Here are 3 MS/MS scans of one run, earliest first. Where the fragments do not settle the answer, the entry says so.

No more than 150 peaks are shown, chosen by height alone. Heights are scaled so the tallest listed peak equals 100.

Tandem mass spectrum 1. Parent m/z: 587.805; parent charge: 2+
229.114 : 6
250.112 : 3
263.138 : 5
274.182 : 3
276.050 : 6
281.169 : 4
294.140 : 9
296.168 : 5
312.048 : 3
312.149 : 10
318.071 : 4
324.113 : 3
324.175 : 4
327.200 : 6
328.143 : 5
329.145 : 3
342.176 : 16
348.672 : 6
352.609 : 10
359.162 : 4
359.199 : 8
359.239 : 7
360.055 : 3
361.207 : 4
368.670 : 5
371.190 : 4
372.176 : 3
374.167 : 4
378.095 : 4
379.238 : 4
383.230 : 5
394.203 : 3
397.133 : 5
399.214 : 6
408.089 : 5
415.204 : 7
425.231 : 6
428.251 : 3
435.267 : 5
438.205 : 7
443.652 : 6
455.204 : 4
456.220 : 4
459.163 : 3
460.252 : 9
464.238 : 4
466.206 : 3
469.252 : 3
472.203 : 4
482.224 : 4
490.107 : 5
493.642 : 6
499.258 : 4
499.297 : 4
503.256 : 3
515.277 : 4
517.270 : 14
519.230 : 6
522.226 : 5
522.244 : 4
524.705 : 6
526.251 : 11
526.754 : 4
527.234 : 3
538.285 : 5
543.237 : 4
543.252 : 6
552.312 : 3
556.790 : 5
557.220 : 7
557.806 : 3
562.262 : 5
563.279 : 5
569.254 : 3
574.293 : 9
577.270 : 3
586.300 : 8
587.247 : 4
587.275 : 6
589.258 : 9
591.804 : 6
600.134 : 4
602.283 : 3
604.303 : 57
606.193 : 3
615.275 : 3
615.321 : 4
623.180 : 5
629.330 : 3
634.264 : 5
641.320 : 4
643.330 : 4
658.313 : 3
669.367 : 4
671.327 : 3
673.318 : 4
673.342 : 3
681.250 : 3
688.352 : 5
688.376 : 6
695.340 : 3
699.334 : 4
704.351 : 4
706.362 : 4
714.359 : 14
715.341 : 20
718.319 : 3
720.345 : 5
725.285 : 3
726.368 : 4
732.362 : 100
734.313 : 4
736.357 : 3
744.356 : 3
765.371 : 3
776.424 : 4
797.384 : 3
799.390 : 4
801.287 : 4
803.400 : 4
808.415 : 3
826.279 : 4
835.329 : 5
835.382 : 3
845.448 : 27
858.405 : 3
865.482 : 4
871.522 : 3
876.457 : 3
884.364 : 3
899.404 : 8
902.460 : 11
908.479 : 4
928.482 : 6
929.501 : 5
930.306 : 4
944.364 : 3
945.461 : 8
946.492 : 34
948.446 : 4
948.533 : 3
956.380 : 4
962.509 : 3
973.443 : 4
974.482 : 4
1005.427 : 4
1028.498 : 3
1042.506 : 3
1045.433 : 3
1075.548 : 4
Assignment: VETLQSGTPSR
Estimated confidence: confident
Modified residues: none; Calculated mass: 1173.5990 Da; Bond coverage: 8 of 10; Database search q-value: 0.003
Annotated peaks: y3 (359.199), y4 (460.252), y5 (517.270), y6 (604.303), y7 (732.362), y8 (845.448), y9 (946.492), y10 (1075.548), b2 (229.114), y3-NH3 (342.176), y5-H2O (499.258), y6-NH3 2+ (294.140), y7-H2O (714.359), y7-NH3 (715.341), y9-H2O (928.482), b3-H2O (312.149), b4-H2O (425.231), b6-NH3 (641.320), b8-NH3 (799.390), int. QSGT (374.167)

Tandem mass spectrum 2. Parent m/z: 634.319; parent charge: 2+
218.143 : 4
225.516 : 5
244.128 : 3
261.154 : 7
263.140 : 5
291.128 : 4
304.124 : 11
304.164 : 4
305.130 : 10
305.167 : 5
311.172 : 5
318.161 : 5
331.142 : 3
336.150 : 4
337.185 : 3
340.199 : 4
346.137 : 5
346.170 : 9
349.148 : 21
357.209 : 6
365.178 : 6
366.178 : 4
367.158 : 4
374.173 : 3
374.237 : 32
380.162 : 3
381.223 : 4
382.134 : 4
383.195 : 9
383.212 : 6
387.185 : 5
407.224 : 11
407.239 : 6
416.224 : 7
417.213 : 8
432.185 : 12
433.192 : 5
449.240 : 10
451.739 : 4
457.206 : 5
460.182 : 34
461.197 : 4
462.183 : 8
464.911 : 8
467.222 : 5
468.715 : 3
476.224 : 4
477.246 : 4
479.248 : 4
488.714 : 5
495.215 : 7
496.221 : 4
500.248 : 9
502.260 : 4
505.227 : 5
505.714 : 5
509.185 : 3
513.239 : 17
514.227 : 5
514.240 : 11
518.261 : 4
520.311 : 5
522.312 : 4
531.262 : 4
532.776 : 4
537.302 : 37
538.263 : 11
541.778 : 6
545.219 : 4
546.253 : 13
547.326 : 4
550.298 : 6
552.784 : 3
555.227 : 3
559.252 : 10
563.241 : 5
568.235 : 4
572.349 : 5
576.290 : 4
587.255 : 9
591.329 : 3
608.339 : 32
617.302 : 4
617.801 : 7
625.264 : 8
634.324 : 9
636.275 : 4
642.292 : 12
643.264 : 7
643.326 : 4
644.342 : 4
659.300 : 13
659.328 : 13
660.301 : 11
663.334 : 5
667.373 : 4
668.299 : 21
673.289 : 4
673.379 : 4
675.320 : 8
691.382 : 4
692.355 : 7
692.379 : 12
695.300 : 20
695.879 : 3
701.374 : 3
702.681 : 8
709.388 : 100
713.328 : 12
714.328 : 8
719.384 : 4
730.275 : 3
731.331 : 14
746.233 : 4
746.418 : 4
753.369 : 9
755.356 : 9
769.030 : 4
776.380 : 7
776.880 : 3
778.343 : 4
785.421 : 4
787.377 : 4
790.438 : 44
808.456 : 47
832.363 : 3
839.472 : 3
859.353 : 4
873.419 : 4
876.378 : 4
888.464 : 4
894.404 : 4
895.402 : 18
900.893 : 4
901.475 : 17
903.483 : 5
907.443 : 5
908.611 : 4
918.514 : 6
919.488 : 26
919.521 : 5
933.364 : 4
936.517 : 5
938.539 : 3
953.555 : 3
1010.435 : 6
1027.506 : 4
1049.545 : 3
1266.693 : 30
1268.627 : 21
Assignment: [-17.0265]-QNFSISSFLNK
Estimated confidence: doubtful
Annotated peaks: y2 (261.154), y3 (374.237), y5 (608.339), y7 (808.456), b4 (460.182), b8 (894.404), y2-NH3 (244.128), y3-NH3 (357.209), y7-H2O (790.438), b6-H2O (642.292), b6-NH3 (643.264), b8-H2O (876.378), a4 (432.185), int. NFS (349.148), a4 isotope (433.192)

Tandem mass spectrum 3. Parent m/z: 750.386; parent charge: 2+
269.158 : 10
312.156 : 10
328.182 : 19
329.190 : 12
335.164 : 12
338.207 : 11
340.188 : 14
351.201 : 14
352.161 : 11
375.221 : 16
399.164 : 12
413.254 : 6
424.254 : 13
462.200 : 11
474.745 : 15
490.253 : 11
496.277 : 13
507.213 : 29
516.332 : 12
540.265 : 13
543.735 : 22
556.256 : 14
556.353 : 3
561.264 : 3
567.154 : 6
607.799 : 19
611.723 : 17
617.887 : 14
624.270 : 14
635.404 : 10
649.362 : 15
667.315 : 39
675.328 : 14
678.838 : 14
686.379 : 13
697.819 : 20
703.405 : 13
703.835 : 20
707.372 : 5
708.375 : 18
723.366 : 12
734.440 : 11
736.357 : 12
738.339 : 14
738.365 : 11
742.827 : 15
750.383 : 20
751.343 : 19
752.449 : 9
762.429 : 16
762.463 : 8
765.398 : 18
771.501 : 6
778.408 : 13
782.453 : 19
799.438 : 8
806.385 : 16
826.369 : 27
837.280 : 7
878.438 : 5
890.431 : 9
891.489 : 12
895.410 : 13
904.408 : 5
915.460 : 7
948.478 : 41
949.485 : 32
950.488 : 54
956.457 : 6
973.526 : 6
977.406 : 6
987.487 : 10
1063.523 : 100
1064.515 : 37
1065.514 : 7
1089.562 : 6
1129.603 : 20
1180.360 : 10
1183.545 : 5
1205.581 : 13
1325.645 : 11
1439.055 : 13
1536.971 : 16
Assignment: [-17.0265]-QIIVDPLAFSEER
Estimated confidence: leaning
Annotated peaks: y5 (667.315), y6 (738.339), y8 (948.478), y8 2+ (474.745), y9 (1063.523), b3 (338.207), b6 (649.362), b7 (762.429), b12 (1325.645), a7 (734.440), int. VDP (312.156), y8 isotope (949.485)
Looks chimeric with: FFGQEIAFANIDK (2+, m/z 750.38): y3 (375.221), y6 (707.372), y7 (778.408), y8 (891.489)

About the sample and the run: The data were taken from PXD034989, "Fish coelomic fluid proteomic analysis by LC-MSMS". The digesting enzyme was trypsin. Acquired on timsTOF Pro.